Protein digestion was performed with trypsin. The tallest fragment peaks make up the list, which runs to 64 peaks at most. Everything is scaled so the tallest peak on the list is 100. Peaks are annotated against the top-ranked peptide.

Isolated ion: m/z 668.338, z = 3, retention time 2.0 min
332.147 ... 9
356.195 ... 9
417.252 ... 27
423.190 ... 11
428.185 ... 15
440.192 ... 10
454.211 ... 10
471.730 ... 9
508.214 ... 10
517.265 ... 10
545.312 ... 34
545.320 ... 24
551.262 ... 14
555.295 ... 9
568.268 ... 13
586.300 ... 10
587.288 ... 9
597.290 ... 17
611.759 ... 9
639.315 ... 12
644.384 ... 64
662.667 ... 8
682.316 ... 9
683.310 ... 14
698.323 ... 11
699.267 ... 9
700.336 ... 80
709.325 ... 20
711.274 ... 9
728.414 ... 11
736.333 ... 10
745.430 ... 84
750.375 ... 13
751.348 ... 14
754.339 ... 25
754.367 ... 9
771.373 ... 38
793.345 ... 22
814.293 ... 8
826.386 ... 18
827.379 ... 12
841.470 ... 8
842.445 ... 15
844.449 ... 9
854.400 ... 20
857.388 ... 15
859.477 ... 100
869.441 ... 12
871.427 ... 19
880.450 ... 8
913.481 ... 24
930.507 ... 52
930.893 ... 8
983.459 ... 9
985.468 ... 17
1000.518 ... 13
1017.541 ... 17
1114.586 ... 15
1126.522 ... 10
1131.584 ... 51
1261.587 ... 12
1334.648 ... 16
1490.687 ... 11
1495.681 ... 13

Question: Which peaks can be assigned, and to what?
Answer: 417.252 (y3); 545.312 (y4); 644.384 (y5); 745.430 (y6); 859.477 (y7); 930.507 (y8); 1017.541 (y9); 1131.584 (y10); 586.300 (b6); 700.336 (b7); 771.373 (b8); 841.470 (y7-H2O); 842.445 (y7-NH3); 913.481 (y8-NH3); 1000.518 (y9-NH3); 683.310 (b7-NH3); 754.339 (b8-NH3); 854.400 (b9-H2O); 1126.522 (b12-H2O); 662.667 (precursor-NH3^3)

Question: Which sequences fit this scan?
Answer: KGNNTANATNSANTVQKNR (0.99)